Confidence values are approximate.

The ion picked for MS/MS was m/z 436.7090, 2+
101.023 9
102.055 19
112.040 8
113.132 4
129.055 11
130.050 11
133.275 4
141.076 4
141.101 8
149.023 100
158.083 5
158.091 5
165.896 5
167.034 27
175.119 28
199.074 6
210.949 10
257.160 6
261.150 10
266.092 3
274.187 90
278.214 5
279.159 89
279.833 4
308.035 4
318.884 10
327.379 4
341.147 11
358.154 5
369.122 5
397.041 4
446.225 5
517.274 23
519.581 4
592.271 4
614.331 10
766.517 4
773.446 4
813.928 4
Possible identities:
* (+42.01)-SEPAGDVR (prob. 0.99)
Elemental formula: C35H57N11O15
Bond coverage: 5 of 7
Taxon: Homo sapiens
Observed mass: 871.403 Da
Fragment ions: [(175.119, "y1"), (274.187, "y2"), (517.274, "y5"), (614.331, "y6"), (130.050, "b1"), (158.091, "y1-NH3"), (257.160, "y2-NH3"), (102.055, "a1"), (341.147, "int. PAGD")]

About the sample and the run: The sample was sourced from Homo sapiens. Sample details: strain: HCT116; material: cells; health: colorectal cancer; itraq mix: metastatic clone (116, 117) vs non-metastatic parent clone (114, 115). The enzyme used for digestion was trypsin. The instrument used was LTQ Orbitrap Velos.